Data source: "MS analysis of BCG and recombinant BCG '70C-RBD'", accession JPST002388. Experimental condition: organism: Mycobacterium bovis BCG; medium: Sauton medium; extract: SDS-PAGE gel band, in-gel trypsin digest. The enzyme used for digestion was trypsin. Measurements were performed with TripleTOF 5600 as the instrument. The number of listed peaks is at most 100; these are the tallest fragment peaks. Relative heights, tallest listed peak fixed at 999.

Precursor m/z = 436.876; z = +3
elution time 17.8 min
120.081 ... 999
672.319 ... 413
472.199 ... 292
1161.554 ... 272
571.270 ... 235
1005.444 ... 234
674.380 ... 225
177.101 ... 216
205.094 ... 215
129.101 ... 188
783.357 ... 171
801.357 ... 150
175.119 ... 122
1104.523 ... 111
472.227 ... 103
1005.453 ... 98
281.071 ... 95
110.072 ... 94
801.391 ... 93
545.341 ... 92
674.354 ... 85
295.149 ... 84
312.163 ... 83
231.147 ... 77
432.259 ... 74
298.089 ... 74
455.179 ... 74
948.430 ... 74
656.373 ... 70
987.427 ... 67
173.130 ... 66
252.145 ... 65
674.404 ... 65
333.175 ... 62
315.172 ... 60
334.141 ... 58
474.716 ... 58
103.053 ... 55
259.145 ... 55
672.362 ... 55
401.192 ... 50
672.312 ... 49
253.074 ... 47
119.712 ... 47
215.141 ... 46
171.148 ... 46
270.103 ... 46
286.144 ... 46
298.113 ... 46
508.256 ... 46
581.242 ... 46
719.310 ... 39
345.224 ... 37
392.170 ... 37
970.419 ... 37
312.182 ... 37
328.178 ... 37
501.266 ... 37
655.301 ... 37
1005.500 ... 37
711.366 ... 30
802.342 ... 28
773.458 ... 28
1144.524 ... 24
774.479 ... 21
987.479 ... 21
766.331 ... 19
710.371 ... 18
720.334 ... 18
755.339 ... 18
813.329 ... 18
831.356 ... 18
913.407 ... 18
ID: FGVGFETVC[Carbamidomethyl]HR - 99%
PTMs: carbamidomethylation on C9
Chemical formula: C58H85N17O16S
Theoretical neutral mass: 1307.6081 Da
Matched intensity: 59%
Cleavages seen: 10 of 10
Stretches of unproven order: none
Ion assignments: 120.081 imm(F), 672.319 y5, 472.199 y3, 1161.554 y10, 571.270 y4, 177.101 a2, 205.094 b2, 783.357 y6-H2O, 801.357 y6, 175.119 y1, 1104.523 y9, 1005.453 y8, 110.072 imm(H), 295.149 y2-NH3, 455.179 y3-NH3, 948.430 y7, 987.427 y8-H2O, 334.141 internal GFE, 474.716 y7^2, 401.192 y6^2, 286.144 y4^2, 508.256 b5, 392.170 y6-H2O^2, 312.182 y2, 655.301 y5-NH3, 1144.524 y10-NH3, 720.334 b7-H2O